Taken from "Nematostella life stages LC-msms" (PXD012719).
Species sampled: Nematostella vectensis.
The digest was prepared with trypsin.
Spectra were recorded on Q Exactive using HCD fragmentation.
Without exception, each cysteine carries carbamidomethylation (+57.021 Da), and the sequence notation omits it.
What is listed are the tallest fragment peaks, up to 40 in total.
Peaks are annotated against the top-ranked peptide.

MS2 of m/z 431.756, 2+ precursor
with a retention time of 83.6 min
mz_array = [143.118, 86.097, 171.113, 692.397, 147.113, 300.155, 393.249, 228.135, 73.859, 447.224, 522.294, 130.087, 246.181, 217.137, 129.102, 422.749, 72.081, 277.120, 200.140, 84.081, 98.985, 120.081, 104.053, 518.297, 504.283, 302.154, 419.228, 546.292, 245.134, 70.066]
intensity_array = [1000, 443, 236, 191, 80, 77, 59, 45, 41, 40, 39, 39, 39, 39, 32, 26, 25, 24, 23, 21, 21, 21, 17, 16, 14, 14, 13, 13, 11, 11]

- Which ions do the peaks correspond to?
  y1 +K (147.113); y2 +V (246.181); y3 +F (393.249); y4 +E (522.294); y6 +GL (692.397); b2 +GL (171.113); b3 +G (228.135); y1-H2O (129.102); y1-NH3 (130.087); y4-H2O (504.283); a2 (143.118); a3 (200.140); precursor-H2O^2 (422.749); int(EF) (277.120); int(GLE) (300.155); int(GLEF) (447.224); immonium V (72.081); immonium K-NH3 (84.081); immonium L/I (86.097); immonium F (120.081)

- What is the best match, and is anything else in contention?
  1. GLGLEFVK (confidence 0.90)
2. GIGLEFVK (confidence 0.10)
The sequence fits with Ile and with Leu.

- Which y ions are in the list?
  y1, y2, y3, y4 and y6.

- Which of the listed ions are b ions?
  b2 and b3.

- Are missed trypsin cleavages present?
  There are none.

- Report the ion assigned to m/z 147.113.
  m/z: 147.113 | Ion: y1 | Description: the last residue (K), charge 1+